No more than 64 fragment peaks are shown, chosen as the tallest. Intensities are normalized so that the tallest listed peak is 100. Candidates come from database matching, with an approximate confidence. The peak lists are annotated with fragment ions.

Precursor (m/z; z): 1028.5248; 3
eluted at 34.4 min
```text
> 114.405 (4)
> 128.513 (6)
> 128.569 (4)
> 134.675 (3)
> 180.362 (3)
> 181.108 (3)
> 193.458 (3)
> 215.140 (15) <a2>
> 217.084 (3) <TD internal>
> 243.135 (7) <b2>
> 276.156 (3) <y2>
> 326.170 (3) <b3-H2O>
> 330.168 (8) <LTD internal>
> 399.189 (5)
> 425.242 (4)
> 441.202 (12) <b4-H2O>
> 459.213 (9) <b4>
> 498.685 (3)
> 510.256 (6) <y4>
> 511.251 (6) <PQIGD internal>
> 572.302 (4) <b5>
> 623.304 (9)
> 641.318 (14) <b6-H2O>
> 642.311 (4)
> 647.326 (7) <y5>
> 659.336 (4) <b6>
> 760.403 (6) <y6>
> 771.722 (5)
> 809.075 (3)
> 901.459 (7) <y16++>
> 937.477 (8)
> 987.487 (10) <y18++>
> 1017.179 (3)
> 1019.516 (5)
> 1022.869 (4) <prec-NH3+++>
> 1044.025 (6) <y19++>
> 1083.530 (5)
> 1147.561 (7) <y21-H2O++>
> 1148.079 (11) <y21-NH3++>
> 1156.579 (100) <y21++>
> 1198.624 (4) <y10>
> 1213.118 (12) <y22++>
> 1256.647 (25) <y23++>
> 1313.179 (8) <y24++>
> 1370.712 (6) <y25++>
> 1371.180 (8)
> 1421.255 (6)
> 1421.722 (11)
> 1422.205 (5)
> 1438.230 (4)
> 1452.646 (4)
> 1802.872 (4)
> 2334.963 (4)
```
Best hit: ELTDLSLPQIGDAFGGRDHTTVLHAYEK
Match confidence: 0.99
Chemical formula: C136H211N37O45
Calculated monoisotopic mass: 3082.5360 Da
Share of listed intensity explained: 71%
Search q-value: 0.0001
From protein: Chromosomal replication initiator protein DnaA (dnaA, A0A1M6D235)
Residues: 393-420
Residues the ladder does not order: E1-L2, P8-Q9, G11-D12, A13-D18, H19-V22, A25-Y26, E27-K28

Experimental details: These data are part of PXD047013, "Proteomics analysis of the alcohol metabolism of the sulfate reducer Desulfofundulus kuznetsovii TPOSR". Sample species: Desulfofundulus sp. TPOSR. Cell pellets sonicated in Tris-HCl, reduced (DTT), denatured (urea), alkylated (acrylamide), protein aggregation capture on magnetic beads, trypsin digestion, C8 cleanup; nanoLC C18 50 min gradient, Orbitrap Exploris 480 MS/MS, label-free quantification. The sample: strain: TPOSR (DSM 110707); genome: GCF_011393055.1; material: cells; treatment: lactate (20 mM) as electron donor; time: mid-exponential phase. Cleaved with trypsin. Instrument: Orbitrap Exploris 480, HCD.